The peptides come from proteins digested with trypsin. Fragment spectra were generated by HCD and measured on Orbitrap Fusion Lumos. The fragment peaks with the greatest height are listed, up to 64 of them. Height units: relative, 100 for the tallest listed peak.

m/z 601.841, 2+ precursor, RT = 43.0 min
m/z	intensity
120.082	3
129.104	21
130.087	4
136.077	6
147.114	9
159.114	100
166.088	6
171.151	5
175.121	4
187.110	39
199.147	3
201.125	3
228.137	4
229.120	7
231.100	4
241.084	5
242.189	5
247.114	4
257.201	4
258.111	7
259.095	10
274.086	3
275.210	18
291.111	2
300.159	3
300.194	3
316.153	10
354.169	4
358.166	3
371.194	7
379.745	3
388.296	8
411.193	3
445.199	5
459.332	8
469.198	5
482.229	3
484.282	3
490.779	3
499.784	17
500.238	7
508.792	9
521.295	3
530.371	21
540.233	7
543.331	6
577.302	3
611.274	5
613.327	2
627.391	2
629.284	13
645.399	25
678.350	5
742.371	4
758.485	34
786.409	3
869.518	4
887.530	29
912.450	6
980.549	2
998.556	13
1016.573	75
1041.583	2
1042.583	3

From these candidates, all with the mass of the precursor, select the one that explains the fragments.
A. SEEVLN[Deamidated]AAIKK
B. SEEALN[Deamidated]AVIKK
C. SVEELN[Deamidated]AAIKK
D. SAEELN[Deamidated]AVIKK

C

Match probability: 0.99
Ions assigned:
m/z 129.104: y1-H2O
m/z 130.087: y1-NH3
m/z 147.114: y1
m/z 159.114: a2
m/z 187.110: b2
m/z 201.125: int(VE-CO)
m/z 229.120: int(VE)
m/z 231.100: int(EE-CO)
m/z 241.084: int(EE-H2O)
m/z 242.189: int(IK)
m/z 257.201: y2-H2O
m/z 258.111: int(N[Deamidated]AA)
m/z 259.095: int(EE)
m/z 275.210: y2
m/z 300.159: int(LN[Deamidated]A)
m/z 316.153: b3
m/z 358.166: int(VEE)
m/z 371.194: int(LN[Deamidated]AA)
m/z 379.745: y7^2+
m/z 388.296: y3
m/z 445.199: b4
m/z 459.332: y4
m/z 499.784: y9-H2O^2+
m/z 508.792: y9^2+
m/z 530.371: y5
m/z 645.399: y6
m/z 758.485: y7
m/z 869.518: y8-H2O
m/z 887.530: y8
m/z 998.556: y9-H2O
m/z 1016.573: y9